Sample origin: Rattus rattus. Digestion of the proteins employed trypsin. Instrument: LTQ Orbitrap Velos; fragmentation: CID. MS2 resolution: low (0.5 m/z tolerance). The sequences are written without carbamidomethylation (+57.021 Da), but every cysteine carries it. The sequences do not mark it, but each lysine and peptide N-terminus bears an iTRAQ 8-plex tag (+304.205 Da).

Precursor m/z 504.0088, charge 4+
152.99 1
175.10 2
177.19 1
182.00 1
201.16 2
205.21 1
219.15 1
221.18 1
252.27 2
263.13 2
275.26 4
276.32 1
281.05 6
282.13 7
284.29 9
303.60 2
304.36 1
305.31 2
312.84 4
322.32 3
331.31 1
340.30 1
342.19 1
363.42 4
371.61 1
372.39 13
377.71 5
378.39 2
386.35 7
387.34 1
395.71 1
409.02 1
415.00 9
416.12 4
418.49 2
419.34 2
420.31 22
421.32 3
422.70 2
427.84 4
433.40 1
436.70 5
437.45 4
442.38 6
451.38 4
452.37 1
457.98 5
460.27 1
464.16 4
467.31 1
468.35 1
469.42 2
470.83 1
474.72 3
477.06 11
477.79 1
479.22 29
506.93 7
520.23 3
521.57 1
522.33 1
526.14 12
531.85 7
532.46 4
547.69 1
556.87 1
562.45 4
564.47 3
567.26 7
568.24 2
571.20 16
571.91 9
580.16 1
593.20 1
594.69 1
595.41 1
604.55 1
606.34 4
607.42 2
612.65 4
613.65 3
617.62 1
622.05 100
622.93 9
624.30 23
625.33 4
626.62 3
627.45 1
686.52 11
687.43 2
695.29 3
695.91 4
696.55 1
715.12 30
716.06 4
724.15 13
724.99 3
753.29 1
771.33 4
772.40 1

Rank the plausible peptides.
DM(ox)GFTEEEFKR
Confidence in the match: 99%

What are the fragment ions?
622.05 [y(7)++], 715.12 [y(9)-H2O++], 624.30 [b(3)], 420.31 [b(1)], 571.20 [y(6)++], 724.15 [y(9)++], 526.14 [y(10)-H2O+++], 686.52 [y(8)-H2O++], 284.29 [b(2)++], 415.00 [y(7)+++], 506.93 [y(5)++], 567.26 [b(2)], 625.33 [b(3) isotope], 606.34 [b(3)-H2O], 771.33 [b(4)], 421.32 [b(1) isotope], 568.24 [b(2) isotope], 772.40 [b(4) isotope]